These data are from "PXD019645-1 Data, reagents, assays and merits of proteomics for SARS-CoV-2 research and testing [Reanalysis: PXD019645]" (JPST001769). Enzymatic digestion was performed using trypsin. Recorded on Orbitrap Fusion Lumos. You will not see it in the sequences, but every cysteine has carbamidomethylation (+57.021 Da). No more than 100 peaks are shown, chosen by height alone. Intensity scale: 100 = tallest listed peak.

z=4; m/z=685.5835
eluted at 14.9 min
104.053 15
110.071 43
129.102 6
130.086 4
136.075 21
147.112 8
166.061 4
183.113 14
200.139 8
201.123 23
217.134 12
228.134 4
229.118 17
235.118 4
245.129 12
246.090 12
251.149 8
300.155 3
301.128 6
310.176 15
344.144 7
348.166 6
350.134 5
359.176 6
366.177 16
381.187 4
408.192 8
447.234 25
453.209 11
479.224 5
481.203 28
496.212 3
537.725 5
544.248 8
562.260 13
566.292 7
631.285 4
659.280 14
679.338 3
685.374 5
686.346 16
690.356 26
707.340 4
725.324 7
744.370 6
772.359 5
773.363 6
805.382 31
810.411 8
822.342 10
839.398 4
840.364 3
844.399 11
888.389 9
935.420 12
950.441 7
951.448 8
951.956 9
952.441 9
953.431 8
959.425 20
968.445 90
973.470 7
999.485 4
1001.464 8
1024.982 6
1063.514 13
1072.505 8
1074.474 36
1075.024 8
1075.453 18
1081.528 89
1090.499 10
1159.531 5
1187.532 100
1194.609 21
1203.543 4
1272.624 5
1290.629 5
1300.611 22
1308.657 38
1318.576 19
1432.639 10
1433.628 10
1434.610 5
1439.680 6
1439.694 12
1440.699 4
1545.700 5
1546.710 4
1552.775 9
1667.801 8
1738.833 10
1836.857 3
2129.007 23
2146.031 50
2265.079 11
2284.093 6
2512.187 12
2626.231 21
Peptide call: LDDIHPFYADLMNILYDKDHYK
Probability: 99%
Molecular formula: C127H183N29O37S | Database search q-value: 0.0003 | Order not shown by the fragments: I4-H5
Annotated peaks: 104.053: immonium M, 110.071: immonium H, 129.102: y1-H2O, 130.086: y1-NH3, 136.075: immonium Y, 147.112: y1, 200.139: NI-CO internal, 201.123: a2, 217.134: PF-CO internal, 228.134: NI internal, 229.118: b2, 235.118: HP internal, 245.129: PF internal, 246.090: MN internal, 251.149: IH internal, 300.155: ADL internal, 301.128: HY internal, 310.176: y2, 344.144: b3, 350.134: YAD internal, 359.176: LMN internal, 366.177: DIH internal, 381.187: KDH internal, 408.192: PFY internal, 447.234: y3, 479.224: PFYA internal, 481.203: DDIH internal, 496.212: DKDH internal, 544.248: y4-H2O, 562.260: y4, 690.356: y5, 707.340: PFYADL internal, 773.363: b13 2+, 805.382: y6, 950.441: y7-H2O, 951.448: y15 2+, 951.956: y15 2+ isotope, 968.445: y7, 973.470: a8, 1001.464: b8, 1024.982: y16 2+, 1063.514: y8-H2O, 1072.505: b9, 1081.528: y8, 1159.531: a10, 1187.532: b10, 1194.609: y9, 1272.624: a11, 1290.629: y10-H2O, 1300.611: b11, 1308.657: y10, 1439.694: y11, 1440.699: y11 isotope, 1545.700: b13, 1546.710: b13 isotope, 1552.775: y12, 1667.801: y13, 1738.833: y14, 2129.007: y17-NH3, 2146.031: y17, 2265.079: y18-H2O, 2626.231: y21